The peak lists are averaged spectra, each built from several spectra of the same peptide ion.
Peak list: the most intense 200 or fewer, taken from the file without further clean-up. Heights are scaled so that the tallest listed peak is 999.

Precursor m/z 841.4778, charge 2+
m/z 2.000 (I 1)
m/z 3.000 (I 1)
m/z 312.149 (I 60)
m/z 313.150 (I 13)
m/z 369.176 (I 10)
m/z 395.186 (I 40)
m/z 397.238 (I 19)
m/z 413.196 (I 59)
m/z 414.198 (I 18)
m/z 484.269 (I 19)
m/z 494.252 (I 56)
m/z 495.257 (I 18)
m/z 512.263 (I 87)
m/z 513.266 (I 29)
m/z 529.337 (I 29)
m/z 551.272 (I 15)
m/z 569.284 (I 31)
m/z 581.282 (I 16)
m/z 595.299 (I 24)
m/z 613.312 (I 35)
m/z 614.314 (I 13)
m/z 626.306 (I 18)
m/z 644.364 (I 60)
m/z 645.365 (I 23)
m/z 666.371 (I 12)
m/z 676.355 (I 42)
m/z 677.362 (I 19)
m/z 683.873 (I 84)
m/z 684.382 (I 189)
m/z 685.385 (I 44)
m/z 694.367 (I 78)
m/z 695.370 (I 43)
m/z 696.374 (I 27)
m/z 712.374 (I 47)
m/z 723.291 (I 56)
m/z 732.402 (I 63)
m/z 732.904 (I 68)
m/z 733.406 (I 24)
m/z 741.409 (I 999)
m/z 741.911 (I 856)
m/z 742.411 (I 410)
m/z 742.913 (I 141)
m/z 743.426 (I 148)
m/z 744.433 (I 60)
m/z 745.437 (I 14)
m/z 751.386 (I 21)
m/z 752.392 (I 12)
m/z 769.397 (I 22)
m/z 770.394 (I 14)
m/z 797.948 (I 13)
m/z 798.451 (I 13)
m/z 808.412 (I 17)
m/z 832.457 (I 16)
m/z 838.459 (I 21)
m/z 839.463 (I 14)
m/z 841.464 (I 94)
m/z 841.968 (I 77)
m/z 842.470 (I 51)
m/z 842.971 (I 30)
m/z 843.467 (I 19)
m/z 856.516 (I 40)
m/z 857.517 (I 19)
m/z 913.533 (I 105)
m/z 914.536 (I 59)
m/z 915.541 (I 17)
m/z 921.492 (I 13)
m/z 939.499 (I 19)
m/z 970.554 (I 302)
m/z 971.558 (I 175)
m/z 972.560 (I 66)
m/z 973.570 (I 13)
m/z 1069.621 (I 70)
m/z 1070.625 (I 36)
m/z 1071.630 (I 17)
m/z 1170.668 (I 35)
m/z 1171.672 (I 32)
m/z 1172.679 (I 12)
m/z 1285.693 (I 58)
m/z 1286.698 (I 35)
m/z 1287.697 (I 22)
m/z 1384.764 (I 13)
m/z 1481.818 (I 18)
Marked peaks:
m/z 529.337: y4
m/z 644.364: y5 +D
m/z 743.426: y6 +V
m/z 856.516: y7 +I
m/z 913.533: y8 +G
m/z 970.554: y9 +G
m/z 1069.621: y10 +V
m/z 1170.668: y11 +T
m/z 1285.693: y12 +D
m/z 1384.764: y13 +V
m/z 1481.818: y14 +P
m/z 741.409: y14²⁺
m/z 797.948: y15²⁺ +I
m/z 397.238: b4
m/z 512.263: b5 +D
m/z 613.312: b6 +T
m/z 712.374: b7 +V
m/z 769.397: b8 +G
m/z 939.499: b10 +GI
m/z 683.873: y13-H2O²⁺
m/z 732.402: y14-H2O²⁺
m/z 732.904: y14-NH3²⁺
m/z 494.252: b5-H2O
m/z 595.299: b6-H2O
m/z 694.367: b7-H2O
m/z 751.386: b8-H2O
m/z 808.412: b9-H2O
m/z 921.492: b10-H2O
m/z 484.269: a5
m/z 684.382: a7
m/z 832.457: precursor-H2O²⁺
m/z 841.464: precursor²⁺
m/z 312.149: internal-PVD
m/z 413.196: internal-PVDT
m/z 569.284: internal-PVDTVG
m/z 313.150: internal-PVD isotope
m/z 414.198: internal-PVDT isotope
m/z 495.257: b5-H2O isotope
m/z 513.266: b5 isotope
m/z 614.314: b6 isotope
m/z 645.365: y5 isotope
m/z 685.385: a7 isotope
m/z 695.370: b7-H2O isotope
m/z 696.374: b7-H2O 2nd isotope
m/z 733.406: y14-NH3²⁺ isotope
m/z 741.911: y14²⁺ isotope
m/z 742.411: y14²⁺ 2nd isotope
m/z 742.913: y14²⁺ 3rd isotope
m/z 744.433: y6 isotope
m/z 745.437: y6 2nd isotope
m/z 752.392: b8-H2O isotope
m/z 770.394: b8 isotope
m/z 798.451: y15²⁺ isotope
m/z 841.968: precursor²⁺ isotope
m/z 842.470: precursor²⁺ 2nd isotope
m/z 842.971: precursor²⁺ 3rd isotope
m/z 857.517: y7 isotope
m/z 914.536: y8 isotope
m/z 915.541: y8 2nd isotope
m/z 971.558: y9 isotope
m/z 972.560: y9 2nd isotope
m/z 973.570: y9 3rd isotope
m/z 1070.625: y10 isotope
m/z 1071.630: y10 2nd isotope
m/z 1171.672: y11 isotope
m/z 1172.679: y11 2nd isotope
m/z 1286.698: y12 isotope
m/z 1287.697: y12 2nd isotope
Suggested sequence: SIPVDTVGGIVDQLIR
P(correct): 99%
Mods: none | Elemental formula: C74H128N20O24 | Monoisotopic mass: 1680.9410 Da | Share of listed intensity explained: 95% | Order taken from the database: Q13-R16

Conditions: Taxonomy: Zea mays. The fragmentation method was CID.